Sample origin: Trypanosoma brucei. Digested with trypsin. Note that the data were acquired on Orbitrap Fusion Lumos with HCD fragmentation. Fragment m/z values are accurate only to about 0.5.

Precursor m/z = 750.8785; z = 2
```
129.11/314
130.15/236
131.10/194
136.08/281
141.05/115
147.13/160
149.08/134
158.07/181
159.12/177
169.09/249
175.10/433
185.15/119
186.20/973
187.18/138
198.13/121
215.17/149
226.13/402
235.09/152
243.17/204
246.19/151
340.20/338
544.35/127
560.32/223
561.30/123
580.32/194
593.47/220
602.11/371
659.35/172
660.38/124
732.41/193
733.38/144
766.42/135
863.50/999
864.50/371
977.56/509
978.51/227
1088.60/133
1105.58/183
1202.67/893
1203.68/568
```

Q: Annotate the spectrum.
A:
mz,ion
175.10,y1
580.32,y4
766.42,y6
863.50,y7
977.56,y8
1105.58,y9
1202.67,y10
602.11,y10(2+)
186.20,b2
1088.60,y9-NH3
544.35,y9-H2O(2+)
169.09,b2-NH3
158.07,a2 or y1-NH3
136.08,imm. Y
864.50,y7 13C
978.51,y8 13C
1203.68,y10 13C

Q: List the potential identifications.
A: ANLPQNPGEYLER - 0.99

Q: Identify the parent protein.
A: Dynein heavy chain, putative (Tb08.28L1.260, Q57YY8), residues 729 to 741.